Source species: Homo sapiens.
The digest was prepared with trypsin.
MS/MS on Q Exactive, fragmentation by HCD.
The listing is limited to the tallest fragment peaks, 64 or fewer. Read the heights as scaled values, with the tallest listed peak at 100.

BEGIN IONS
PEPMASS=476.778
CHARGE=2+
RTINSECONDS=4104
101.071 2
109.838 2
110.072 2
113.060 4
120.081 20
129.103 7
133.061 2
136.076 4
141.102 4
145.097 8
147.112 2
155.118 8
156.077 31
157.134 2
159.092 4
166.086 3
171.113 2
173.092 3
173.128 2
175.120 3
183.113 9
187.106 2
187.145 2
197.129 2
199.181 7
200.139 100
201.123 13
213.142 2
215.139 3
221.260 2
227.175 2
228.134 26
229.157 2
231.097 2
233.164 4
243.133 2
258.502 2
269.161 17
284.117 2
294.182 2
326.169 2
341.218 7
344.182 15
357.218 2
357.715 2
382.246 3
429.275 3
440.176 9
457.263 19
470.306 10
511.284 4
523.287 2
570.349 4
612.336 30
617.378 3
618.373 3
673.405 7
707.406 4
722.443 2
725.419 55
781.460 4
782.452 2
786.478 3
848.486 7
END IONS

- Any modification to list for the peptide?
  Nope.

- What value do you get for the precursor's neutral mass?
  951.541 Da; that is (m/z − 1.00728) times 2.

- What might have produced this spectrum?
  NIITEIIH
ID confidence: very high, 99%

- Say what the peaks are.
  imm H at 110.072, y1 at 156.077, int. IT-28 at 187.145, int. IT-18 at 197.129, int. II-28 at 199.181, a2 at 200.139, int. IT at 215.139, int. II at 227.175, b2 at 228.134, int. TE at 231.097, int. EI at 243.133, y2 at 269.161, int. ITE-18 at 326.169, b3 at 341.218, int. ITE at 344.182, y3 at 382.246, int. IITE at 457.263, y4 at 511.284, y5 at 612.336, y6-18 at 707.406, y6 at 725.419